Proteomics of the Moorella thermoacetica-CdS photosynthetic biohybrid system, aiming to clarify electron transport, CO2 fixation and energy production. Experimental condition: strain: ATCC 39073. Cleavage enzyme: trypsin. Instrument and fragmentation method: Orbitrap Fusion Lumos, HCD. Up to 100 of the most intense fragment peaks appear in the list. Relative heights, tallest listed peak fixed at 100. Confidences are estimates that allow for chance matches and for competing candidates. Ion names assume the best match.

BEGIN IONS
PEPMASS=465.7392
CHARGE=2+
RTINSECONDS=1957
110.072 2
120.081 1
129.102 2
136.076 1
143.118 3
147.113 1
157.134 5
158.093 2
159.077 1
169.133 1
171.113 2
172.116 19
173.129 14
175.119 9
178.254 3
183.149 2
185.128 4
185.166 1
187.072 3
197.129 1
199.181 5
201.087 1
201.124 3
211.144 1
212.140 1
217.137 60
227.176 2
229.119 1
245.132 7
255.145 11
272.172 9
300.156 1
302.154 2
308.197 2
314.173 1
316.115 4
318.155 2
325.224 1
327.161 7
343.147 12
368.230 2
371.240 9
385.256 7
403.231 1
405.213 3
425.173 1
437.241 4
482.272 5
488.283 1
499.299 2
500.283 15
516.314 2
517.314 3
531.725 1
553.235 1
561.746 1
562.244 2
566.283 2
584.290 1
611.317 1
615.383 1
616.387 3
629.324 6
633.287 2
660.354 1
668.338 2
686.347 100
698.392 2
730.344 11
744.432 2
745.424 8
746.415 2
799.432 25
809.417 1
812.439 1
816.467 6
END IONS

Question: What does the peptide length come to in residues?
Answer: The peptide has 8 residues.

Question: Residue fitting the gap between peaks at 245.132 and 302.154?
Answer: Between the peaks lies a gap of 57.022, matching glycine (G), for which the residue mass is 57.021.

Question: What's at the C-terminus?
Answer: Residue: arginine (R).

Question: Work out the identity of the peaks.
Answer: LG-CO internal 143.118 | y1-NH3 158.093 | GE-CO internal 159.077 | VP-CO internal 169.133 | LG internal 171.113 | y1 175.119 | GE internal 187.072 | VP internal 197.129 | EV-CO internal 201.124 | a2 217.137 | EV internal 229.119 | b2 245.132 | y2-NH3 255.145 | y2 272.172 | LGE internal 300.156 | b3 302.154 | GEE internal 316.115 | y3 371.240 | y4-H2O 482.272 | y4 500.283 | y5-H2O 611.317 | y5 629.324 | y6-H2O 668.338 | y6 686.347 | y7 799.432

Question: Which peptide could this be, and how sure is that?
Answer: MLGEEVPR (confidence 0.99)
Probable co-eluting peptide: IAEVIVER, 2+, precursor 464.78. Ions: b2 185.128 | b3 314.173 | y3 403.231 | y4 516.314 | y5 615.383